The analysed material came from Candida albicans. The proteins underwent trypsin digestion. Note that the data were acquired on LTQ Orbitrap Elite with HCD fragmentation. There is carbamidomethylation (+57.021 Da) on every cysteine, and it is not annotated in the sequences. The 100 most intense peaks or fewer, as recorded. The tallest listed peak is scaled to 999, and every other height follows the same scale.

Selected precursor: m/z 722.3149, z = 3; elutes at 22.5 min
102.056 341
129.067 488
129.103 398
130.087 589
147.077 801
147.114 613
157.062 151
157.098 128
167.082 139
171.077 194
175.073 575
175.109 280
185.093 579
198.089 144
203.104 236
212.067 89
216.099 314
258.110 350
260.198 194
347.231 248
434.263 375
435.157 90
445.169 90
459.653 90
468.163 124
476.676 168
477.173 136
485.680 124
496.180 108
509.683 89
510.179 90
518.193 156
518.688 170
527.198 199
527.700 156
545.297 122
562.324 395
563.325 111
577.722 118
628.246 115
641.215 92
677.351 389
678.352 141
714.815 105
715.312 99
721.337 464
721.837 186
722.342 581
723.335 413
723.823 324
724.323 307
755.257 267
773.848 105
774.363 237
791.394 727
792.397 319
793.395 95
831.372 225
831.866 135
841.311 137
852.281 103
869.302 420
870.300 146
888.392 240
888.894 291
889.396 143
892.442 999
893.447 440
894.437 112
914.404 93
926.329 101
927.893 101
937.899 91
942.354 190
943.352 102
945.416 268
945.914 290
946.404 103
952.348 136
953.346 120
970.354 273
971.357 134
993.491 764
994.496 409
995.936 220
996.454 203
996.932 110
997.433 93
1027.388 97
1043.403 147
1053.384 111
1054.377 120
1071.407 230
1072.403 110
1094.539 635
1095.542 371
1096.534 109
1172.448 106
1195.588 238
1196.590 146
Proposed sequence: SSTNNDNNTTTTTNDQSSIK + a sodium ion in place of a proton (+21.982 Da) (site open)
Probability: 90%
Protein: Mitochondrial import inner membrane translocase subunit TIM23 (TIM23, Q59YG5) | Protein positions: 8-27 | Precursor neutral mass: 2163.923 Da
Labelled peaks: 892.442: y8+ | 147.077: a2+ | 993.491: y9+ | 791.394: y7+ | 1094.539: y10+ | 147.114: y1+ | 130.087: y1-NH3+ | 185.093: TT-H2O internal | 175.073: b2+ | 893.447: y8+ isotope | 869.302: b8+ | 994.496: y9+ isotope | 129.103: y1-H2O+ | 562.324: y5+ | 677.351: y6+ | 434.263: y4+ | 1095.542: y10+ isotope | 258.110: b3-H2O+ | 792.397: y7+ isotope | 216.099: TN internal | 888.894: y16++ isotope | 945.914: y17++ isotope | 175.109: TT-CO internal | 970.354: b9+ | 945.416: y17++ | 755.257: b7+ | 347.231: y3+ | 888.392: y16++ | 1195.588: y11+ | 774.363: y7-NH3+ | 203.104: TT internal | 1071.407: b10+ | 831.372: y15++ | 995.936: y18++ | 260.198: y2+ | 942.354: a9+ | 157.062: b2-H2O+ | 1043.403: a10+ | 1196.590: y11+ isotope | 870.300: b8+ isotope | 198.089: TN-H2O internal | 889.396: y16++ 2nd isotope | 678.352: y6+ isotope | 841.311: a8+ | 952.348: b9-H2O+ | 971.357: b9+ isotope | 545.297: y5-NH3+ | 1054.377: b10-NH3+ | 953.346: b9-H2O+ isotope | 563.325: y5+ isotope | 1053.384: b10-H2O+ | 1072.403: b10+ isotope | 1172.448: b11+ | 852.281: b8-NH3+ | 943.352: a9+ isotope | 793.395: y7+ 2nd isotope | 641.215: b6+ | 445.169: NDQS internal